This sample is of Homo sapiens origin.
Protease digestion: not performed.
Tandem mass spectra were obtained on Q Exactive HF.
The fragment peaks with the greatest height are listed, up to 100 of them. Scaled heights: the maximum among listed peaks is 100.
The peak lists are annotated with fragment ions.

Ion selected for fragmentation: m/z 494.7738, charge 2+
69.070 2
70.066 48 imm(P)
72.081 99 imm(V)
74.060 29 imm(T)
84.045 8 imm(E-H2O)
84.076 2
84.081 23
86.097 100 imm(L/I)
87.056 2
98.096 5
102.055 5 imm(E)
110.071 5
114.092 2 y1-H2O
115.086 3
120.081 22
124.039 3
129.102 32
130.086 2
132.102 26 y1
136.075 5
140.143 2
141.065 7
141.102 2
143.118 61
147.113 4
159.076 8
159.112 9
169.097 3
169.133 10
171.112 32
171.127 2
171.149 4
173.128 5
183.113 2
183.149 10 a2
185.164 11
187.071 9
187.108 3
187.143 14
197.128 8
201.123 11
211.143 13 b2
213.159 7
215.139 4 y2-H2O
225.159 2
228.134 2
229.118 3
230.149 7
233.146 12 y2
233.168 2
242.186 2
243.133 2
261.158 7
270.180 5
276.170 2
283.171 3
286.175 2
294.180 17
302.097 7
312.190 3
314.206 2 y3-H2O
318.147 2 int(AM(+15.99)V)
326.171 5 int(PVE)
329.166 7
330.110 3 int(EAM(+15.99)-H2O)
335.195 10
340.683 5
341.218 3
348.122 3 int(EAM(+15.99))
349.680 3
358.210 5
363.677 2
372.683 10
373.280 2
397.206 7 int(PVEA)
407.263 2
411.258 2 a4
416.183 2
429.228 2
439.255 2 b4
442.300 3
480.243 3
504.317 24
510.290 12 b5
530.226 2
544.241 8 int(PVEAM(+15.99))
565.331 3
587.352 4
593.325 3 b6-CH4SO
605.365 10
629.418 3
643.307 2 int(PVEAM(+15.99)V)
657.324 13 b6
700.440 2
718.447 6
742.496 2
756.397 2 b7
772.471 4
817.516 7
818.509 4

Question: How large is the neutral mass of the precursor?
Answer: 987.533 Da, the result of (m/z minus 1.00728) times 2.

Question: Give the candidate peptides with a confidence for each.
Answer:
#1 LPVEAM(+15.99)VTI [99%]

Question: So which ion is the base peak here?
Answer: m/z 86.097, ion imm(L/I), the immonium ion of leucine or isoleucine.

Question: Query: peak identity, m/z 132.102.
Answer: mz=132.102; ion=y1; description=the last residue (I), charge 1+

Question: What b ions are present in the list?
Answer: b2, b4, b5, b6 and b7.

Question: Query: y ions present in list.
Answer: y1 and y2.